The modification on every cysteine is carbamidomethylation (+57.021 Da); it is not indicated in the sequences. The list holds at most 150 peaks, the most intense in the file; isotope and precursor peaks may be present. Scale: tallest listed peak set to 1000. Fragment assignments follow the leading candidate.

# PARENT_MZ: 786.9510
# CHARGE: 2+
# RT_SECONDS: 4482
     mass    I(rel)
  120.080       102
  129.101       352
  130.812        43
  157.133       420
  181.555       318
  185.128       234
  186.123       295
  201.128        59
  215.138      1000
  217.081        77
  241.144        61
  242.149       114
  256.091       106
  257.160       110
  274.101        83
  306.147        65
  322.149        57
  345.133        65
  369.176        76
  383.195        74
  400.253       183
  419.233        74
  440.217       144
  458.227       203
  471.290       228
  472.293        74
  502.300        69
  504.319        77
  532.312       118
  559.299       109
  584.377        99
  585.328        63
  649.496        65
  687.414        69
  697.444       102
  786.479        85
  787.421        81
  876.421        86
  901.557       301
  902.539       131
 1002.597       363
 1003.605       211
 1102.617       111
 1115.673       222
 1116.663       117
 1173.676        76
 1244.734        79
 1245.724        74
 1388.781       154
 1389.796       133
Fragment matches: y(2) 215.138, y(4) 400.253, y(5) 471.290, y(6) 584.377, y(9) 901.557, y(10) 1002.597, y(11) 1115.673, y(12) 1244.734, y(14) 1388.781, b(2) 185.128, b(3) 242.149, b(5) 458.227, b(11) 1102.617, b(5)-H2O 440.217, a(2) 157.133, internal GK 186.123, internal SE 217.081, internal GSE-H2O 256.091, internal AGK 257.160, internal GSE 274.101, internal TGF 306.147, F immonium 120.080, y(5) 13C 472.293, y(10) 13C 1003.605, y(14) 13C 1389.796
Suggested sequence: ALGSEITGFLLAGKPV
Conf.: 99%
Lower-ranked matches: none close
Mods: none
Molecular formula: C73H121N17O21
Explained intensity: 67%
Bonds covered: 10 of 15
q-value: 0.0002
Organism: Homo sapiens
Observed mass: 1571.887 Da
Order not shown by the fragments: A1-L2, G8-L10, G13-K14, P15-V16

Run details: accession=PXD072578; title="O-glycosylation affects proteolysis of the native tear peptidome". The sample originates from Homo sapiens. Conditions of this sample: material: tear fluid; extract: endogenous peptides (10 kDa filtrate). The analysis was done without digesting the sample with a protease. Precursors were fragmented using HCD; instrument: Orbitrap Eclipse.